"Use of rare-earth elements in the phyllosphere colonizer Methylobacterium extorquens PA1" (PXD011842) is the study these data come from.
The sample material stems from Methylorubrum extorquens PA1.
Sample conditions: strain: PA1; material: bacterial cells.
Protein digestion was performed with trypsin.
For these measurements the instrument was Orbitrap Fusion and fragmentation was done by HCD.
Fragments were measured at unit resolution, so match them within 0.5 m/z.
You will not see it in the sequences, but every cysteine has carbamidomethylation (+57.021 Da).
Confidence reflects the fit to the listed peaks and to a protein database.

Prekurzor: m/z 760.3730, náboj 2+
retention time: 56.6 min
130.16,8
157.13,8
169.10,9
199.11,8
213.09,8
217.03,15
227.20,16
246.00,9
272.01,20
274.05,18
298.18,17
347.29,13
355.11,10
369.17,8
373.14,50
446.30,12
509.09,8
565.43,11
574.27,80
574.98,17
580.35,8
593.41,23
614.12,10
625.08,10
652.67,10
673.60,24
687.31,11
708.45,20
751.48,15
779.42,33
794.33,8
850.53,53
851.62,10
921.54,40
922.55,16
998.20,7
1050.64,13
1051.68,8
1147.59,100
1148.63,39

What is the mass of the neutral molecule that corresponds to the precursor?
With 1.00728 as the proton mass, (m/z − 1.00728) × 2 = 1518.731 Da.

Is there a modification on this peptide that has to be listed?
No, there is none to report.

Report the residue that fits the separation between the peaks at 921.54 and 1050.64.
A gap of 129.10 fits glutamate (E), residue mass 129.04.

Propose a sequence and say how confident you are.
VGDTPEAAADFVATR
Assignment confidence: 0.99

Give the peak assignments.
157.13 → b2
347.29 → y3
355.11 → b4-H2O
373.14 → b4
446.30 → y4
565.43 → y11-H2O(2+)
574.27 → y11(2+)
593.41 → y5
625.08 → y12(2+)
708.45 → y6
751.48 → p-H2O(2+)
779.42 → y7
794.33 → b9-H2O
850.53 → y8
851.62 → y8 13C
921.54 → y9
922.55 → y9 13C
1050.64 → y10
1051.68 → y10 13C
1147.59 → y11
1148.63 → y11 13C

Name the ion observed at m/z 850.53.
m/z 850.53 is y8: the last 8 residues (AADFVATR), charge 1+.

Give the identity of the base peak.
m/z 1147.59 corresponds to y11, i.e. the last 11 residues (PEAAADFVATR), charge 1+.

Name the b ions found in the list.
b2 and b4.